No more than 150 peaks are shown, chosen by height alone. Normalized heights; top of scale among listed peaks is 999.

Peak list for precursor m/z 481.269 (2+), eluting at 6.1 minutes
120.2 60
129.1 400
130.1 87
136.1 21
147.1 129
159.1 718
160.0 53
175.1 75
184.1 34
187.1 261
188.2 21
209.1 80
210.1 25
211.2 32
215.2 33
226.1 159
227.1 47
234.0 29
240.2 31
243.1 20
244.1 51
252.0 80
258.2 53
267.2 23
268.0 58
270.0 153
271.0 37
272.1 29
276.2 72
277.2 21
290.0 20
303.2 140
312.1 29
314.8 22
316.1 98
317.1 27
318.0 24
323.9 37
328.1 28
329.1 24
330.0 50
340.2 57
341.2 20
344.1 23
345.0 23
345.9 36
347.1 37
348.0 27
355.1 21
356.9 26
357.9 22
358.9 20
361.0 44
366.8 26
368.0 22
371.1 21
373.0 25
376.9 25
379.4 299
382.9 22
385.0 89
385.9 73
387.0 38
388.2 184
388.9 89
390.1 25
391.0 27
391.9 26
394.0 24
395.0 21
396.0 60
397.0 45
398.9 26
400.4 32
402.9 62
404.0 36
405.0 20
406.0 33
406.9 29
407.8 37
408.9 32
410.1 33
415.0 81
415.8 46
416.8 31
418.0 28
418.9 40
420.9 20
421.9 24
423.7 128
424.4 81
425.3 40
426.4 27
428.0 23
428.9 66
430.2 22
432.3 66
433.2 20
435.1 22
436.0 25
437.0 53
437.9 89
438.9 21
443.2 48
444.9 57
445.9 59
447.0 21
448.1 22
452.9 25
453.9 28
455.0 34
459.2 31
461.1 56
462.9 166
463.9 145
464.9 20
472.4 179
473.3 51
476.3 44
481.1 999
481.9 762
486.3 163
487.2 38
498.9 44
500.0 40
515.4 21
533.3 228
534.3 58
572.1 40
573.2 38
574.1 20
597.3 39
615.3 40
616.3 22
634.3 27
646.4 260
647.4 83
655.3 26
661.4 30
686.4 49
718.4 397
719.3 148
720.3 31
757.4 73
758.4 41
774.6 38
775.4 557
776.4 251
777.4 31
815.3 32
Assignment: SVQ[Deamidated]LTEKR
How sure: 99%
Mods: deamidation on Q3
Elemental formula: C40H72N12O15
Calculated monoisotopic mass: 960.5240 Da
Matched intensity: 28%
Residues whose order the peaks leave open: none
Assigned peaks: y(1) 175.1, y(2) 303.2, y(3) 432.3, y(4) 533.3, y(5) 646.4, y(6) 775.4, y(6)++ 388.2, y(7)++ 437.9, b(2) 187.1, b(3) 316.1, y(6)-H2O 757.4, a(2) 159.1, p-H2O++ 472.4, y(3) M+1 433.2, y(4) M+1 534.3, y(5) M+1 647.4, y(6) M+1 776.4

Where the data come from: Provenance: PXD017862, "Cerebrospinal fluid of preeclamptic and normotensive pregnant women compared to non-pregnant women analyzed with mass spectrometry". The sample was obtained from Homo sapiens. CSF (1 mL) taken before anesthetic administration, centrifuged within one hour, stored at -80 °C; label-free LC-MS/MS on an Orbitrap Fusion Lumos. Conditions of this sample: material: cerebrospinal fluid. Peptides were produced with trypsin as the protease. Instrument: Orbitrap Fusion Lumos (fragmentation by HCD). MS2 resolution: low (0.5 m/z tolerance).